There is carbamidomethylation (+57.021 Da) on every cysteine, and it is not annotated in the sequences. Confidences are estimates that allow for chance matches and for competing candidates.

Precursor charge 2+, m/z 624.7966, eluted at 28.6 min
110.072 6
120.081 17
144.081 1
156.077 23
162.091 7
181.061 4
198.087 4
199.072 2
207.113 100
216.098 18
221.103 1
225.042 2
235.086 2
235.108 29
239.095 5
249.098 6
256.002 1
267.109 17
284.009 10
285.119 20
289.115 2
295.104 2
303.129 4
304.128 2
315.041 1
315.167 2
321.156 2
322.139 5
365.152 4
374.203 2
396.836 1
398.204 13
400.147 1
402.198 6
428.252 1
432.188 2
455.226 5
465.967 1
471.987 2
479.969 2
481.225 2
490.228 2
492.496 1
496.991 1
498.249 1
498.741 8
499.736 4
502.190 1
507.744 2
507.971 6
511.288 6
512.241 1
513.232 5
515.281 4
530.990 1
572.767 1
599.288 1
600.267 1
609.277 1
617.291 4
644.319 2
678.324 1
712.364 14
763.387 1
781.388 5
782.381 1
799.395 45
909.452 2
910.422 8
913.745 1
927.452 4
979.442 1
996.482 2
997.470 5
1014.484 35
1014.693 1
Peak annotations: 156.077: y1 +H, 285.119: y2 +E, 398.204: y3 +I, 511.288: y4 +L, 712.364: y6 +SN, 799.395: y7 +S, 927.452: y8 +Q, 1014.484: y9 +S, 507.744: y9++, 235.108: b2 +SF, 322.139: b3 +S, 267.109: y2-H2O, 781.388: y7-H2O, 910.422: y8-NH3, 455.226: y8-H2O++, 996.482: y9-H2O, 498.741: y9-H2O++, 572.767: y10-NH3++, 304.128: b3-H2O, 432.188: b4-H2O, 207.113: a2, 198.087: int SQ-H2O, 216.098: int SQ, 289.115: int SSN, 303.129: int SQS, 315.167: int SNL, 402.198: int SSNL, 428.252: int SNLI, 110.072: Imm-H, 120.081: Imm-F
Plausible peptides:
  SFSQSSNLIEH (confidence 99%)
Modifications: none | Backbone bonds with an ion: 8 of 10 | From protein: Zinc finger protein 416 (ZNF416, Q9BWM5) | Position in protein: 334-344 | Observed mass: 1247.579 Da | Residues whose order the peaks leave open: S1-F2, S6-N7

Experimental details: The sample was obtained from Homo sapiens. Fragmented using HCD.